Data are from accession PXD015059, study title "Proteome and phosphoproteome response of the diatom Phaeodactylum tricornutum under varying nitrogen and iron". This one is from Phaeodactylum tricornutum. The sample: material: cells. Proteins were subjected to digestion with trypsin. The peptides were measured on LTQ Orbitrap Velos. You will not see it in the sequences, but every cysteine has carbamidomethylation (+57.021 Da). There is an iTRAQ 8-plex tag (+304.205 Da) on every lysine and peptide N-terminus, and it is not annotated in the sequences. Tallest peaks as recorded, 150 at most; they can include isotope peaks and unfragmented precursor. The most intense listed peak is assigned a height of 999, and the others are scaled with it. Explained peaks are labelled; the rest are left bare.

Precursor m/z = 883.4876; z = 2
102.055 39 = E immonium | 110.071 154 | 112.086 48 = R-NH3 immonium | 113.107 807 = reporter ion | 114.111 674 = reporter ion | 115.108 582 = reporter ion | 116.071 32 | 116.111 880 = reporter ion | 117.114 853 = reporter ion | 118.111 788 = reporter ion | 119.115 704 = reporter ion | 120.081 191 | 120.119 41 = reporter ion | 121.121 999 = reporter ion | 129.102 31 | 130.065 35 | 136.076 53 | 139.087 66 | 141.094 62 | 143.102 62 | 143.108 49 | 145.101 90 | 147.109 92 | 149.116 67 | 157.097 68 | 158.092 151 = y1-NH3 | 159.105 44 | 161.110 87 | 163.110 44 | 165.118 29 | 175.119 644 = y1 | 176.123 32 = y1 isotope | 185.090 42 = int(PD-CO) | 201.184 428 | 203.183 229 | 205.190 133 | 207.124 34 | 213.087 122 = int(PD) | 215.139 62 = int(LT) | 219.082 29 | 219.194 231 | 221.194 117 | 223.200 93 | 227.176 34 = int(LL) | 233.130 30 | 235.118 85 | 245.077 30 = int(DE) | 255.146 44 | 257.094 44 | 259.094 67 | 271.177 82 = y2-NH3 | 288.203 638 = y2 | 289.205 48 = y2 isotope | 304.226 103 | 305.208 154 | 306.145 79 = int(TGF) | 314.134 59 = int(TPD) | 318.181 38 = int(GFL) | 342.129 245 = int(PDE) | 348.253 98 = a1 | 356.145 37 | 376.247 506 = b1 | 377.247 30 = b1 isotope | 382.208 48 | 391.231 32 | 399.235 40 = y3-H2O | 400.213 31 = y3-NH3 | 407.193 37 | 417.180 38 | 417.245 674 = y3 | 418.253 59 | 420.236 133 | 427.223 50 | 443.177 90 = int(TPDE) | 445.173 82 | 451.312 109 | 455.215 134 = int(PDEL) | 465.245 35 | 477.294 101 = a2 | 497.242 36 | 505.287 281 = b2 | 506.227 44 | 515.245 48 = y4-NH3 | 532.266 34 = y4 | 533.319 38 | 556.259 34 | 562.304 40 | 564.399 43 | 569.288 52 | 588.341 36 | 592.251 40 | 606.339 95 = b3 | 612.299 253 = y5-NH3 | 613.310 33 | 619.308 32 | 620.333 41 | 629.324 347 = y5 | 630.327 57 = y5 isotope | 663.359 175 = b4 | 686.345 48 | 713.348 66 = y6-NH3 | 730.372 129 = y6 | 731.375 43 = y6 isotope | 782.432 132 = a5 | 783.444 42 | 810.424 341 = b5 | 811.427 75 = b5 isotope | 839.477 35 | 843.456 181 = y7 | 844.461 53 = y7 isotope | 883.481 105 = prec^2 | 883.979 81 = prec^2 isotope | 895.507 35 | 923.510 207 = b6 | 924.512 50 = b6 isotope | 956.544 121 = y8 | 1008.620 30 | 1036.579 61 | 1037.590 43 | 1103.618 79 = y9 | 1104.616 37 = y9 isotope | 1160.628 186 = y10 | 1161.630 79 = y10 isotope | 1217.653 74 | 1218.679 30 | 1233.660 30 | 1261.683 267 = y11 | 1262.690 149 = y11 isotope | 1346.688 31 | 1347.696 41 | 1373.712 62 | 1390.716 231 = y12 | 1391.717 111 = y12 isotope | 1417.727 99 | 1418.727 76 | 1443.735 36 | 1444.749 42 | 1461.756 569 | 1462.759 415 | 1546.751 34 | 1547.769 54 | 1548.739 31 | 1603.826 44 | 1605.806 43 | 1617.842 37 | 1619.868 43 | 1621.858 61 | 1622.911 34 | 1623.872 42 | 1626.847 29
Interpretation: AETGFLLTPDELR
Match probability: 99%
Mods: only the fixed ones
Mass error: +2.4 ppm
Matched intensity: 69%
Bond coverage: 12 of 12
Stretches of unproven order: none